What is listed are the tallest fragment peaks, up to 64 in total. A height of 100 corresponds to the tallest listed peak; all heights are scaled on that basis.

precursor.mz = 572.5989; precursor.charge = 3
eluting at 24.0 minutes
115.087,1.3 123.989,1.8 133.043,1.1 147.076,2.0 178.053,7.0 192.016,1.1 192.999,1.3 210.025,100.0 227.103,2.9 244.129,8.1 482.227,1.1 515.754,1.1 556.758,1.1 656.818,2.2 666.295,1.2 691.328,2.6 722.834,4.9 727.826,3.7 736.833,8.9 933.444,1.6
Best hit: ITC(cam)HC(cam)INGRLSC(cam)PQ 0.90
Formula: C68H114N24O22S3; Theoretical neutral mass: 1714.7702 Da; Precursor mass error: +2.7 ppm; Cleavages seen: 4 of 13; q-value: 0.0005; Species: Homo sapiens; Neutral mass: 1714.775 Da
Identified fragments:
b12(2+)	736.83
y2	244.13
b12-18(2+)	727.83
y2-17	227.10
b11(2+)	656.82
y1	147.08
b9(2+)	556.76
imm(C(cam))	133.04

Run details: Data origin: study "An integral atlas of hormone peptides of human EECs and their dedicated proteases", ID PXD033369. Material from Homo sapiens was analysed. The sample: genotype: wild type. The samples were not digested with a protease. Instrument = Orbitrap Exploris 480.